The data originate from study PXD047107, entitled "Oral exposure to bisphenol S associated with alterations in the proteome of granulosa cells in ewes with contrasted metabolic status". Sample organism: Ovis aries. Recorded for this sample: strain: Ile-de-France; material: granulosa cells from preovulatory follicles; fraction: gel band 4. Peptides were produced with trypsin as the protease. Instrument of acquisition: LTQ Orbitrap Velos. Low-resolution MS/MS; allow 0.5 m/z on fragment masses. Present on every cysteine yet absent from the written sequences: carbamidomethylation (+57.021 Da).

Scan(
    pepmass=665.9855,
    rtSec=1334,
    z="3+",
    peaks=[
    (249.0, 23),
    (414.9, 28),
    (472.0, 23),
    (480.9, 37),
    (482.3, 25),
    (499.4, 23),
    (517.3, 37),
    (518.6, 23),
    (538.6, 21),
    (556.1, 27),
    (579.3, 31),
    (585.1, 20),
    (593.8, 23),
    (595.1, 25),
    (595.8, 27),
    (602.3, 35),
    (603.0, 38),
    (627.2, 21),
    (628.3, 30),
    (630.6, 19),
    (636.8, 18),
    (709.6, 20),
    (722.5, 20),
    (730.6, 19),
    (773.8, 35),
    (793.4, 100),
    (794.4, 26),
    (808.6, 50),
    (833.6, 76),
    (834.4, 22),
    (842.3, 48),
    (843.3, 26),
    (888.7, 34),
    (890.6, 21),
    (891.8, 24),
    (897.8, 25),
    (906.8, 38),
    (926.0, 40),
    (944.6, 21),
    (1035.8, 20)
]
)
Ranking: {"ALEHKVDLEDYKNQQK with a calcium ion in place of two protons (+37.947 Da); the site is not settled": "highly likely"}
Measured neutral mass: 1994.935 Da
Peak labels: 793.4 [b7] | 808.6 [y6] | 842.3 [y13++] | 906.8 [y14++] | 517.3 [y4] | 602.3 [y9++] | 773.8 [y12++] | 579.3 [b5] | 794.4 [b7 isotope] | 595.1 [b10++] | 518.6 [b9++] | 709.6 [y11++]